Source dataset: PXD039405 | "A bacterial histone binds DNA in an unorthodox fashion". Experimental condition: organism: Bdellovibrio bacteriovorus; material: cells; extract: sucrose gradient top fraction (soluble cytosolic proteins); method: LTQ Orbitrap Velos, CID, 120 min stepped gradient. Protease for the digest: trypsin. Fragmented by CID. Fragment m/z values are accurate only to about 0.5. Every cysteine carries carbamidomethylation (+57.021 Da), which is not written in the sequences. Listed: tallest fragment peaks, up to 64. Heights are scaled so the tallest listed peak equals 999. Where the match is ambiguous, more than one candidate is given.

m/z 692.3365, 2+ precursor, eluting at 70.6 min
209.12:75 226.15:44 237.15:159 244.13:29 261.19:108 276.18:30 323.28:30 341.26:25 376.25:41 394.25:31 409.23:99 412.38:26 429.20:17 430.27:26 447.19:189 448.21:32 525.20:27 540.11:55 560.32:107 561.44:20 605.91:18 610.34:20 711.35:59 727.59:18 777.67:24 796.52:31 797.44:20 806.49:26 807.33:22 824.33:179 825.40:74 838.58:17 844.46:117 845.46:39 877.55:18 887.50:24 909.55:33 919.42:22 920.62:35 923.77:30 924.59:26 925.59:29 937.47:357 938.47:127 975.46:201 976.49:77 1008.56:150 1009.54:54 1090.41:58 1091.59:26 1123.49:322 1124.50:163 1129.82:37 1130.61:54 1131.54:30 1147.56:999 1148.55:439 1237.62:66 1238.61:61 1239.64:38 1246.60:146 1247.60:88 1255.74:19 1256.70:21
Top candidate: HVGDMGNLIADNK (99%)
Mods: none; Monoisotopic mass: 1382.6612 Da; Bonds covered: 11 of 12; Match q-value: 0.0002; From protein: Superoxide dismutase [Cu-Zn] (B9G79_16845, A0A1Z3NCG7); Species: Bdellovibrio bacteriovorus; Precursor neutral mass: 1382.658 Da; Residues whose order the peaks leave open: G3-D4
Labelled peaks: 209.12 -> a2, 237.15 -> b2, 244.13 -> y2-NH3, 261.19 -> y2, 276.18 -> b3-H2O, 376.25 -> y3, 394.25 -> y7++, 409.23 -> b4, 429.20 -> y4-H2O, 430.27 -> y4-NH3, 447.19 -> y4, 448.21 -> y4 isotope, 540.11 -> b5, 560.32 -> y5, 561.44 -> y5 isotope, 711.35 -> b7, 806.49 -> b8-H2O, 824.33 -> b8, 825.40 -> b8 isotope, 844.46 -> y8, 845.46 -> y8 isotope, 909.55 -> a9, 919.42 -> b9-H2O, 937.47 -> b9, 938.47 -> b9 isotope, 975.46 -> y9, 976.49 -> y9 isotope, 1008.56 -> b10, 1009.54 -> b10 isotope, 1123.49 -> b11, 1124.50 -> b11 isotope, 1130.61 -> y11-NH3, 1131.54 -> y11-NH3 isotope, 1147.56 -> y11, 1148.55 -> y11 isotope, 1237.62 -> b12, 1238.61 -> b12 isotope, 1246.60 -> y12, 1247.60 -> y12 isotope